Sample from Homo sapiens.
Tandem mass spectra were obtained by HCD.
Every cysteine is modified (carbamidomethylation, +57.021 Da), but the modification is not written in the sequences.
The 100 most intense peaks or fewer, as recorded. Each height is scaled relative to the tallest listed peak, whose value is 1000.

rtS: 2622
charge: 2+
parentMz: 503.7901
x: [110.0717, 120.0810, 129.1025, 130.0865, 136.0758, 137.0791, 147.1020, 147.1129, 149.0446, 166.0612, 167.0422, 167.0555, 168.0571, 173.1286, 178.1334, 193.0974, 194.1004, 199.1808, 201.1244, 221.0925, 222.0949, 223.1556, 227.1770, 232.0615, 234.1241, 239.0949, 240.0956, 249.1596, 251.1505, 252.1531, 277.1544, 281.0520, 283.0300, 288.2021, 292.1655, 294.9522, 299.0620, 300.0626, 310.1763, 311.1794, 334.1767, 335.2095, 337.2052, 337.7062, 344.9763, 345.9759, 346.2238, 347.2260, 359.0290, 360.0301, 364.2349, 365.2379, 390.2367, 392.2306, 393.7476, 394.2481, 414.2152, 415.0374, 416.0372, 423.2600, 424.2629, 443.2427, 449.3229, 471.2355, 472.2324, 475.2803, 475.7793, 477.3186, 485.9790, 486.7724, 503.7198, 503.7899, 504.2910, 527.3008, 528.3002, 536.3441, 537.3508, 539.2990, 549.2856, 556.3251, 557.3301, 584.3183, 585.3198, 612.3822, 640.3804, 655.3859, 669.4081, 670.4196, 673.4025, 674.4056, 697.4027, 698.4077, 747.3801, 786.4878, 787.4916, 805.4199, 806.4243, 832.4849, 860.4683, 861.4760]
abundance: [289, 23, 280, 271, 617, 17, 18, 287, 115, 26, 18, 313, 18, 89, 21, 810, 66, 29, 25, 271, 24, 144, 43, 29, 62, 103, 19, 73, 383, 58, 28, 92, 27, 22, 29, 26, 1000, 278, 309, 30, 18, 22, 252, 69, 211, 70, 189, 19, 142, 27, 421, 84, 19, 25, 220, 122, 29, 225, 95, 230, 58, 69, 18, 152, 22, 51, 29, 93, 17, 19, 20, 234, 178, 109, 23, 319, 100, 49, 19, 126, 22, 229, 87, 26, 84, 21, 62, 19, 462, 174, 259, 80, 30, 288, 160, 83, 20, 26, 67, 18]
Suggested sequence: GYLHLLYK
Assignment confidence: secure
Mods: none | Mass error: +0.9 ppm | Backbone bonds with an ion: 7 of 7 | Protein match: Nuclear pore complex protein Nup214 (NUP214, P35658) | Residues: 793-800 | Organism: Homo sapiens
Peak identities:
m/z 193.0974: a2
m/z 136.0758: immonium Y
m/z 673.4025: y5
m/z 364.2349: int(LHL)
m/z 251.1505: int(LH)
m/z 536.3441: y4
m/z 310.1763: y2
m/z 110.0717: immonium H
m/z 786.4878: y6
m/z 147.1129: y1
m/z 129.1025: y1-H2O
m/z 221.0925: b2
m/z 130.0865: y1-NH3
m/z 697.4027: b6
m/z 337.2052: y5++
m/z 503.7899: precursor++
m/z 423.2600: y3
m/z 584.3183: b5
m/z 393.7476: y6++
m/z 504.2910: precursor++ iso1
m/z 674.4056: y5 iso1
m/z 787.4916: y6 iso1
m/z 471.2355: b4
m/z 223.1556: int(LH-CO)
m/z 556.3251: a5
m/z 394.2481: y6++ iso1
m/z 527.3008: int(YLHL)
m/z 537.3508: y4 iso1
m/z 477.3186: int(LHLL)
m/z 585.3198: b5 iso1
m/z 365.2379: int(LHL) iso1
m/z 698.4077: b6 iso1
m/z 249.1596: int(YL-CO)
m/z 443.2427: a4
m/z 337.7062: y5++ iso1
m/z 860.4683: b7
m/z 194.1004: a2 iso1
m/z 669.4081: a6
m/z 424.2629: y3 iso1
m/z 252.1531: int(LH) iso1
m/z 475.2803: y7++
m/z 227.1770: int(LL)
m/z 311.1794: y2 iso1
m/z 199.1808: int(LL-CO)
m/z 414.2152: int(YLH)
m/z 475.7793: y7++ iso1
m/z 292.1655: y2-H2O
m/z 277.1544: int(YL)
m/z 222.0949: b2 iso1
m/z 528.3002: int(YLHL) iso1
m/z 557.3301: a5 iso1
m/z 390.2367: int(LLY)
m/z 861.4760: b7 iso1
m/z 334.1767: b3
m/z 137.0791: immonium Y iso1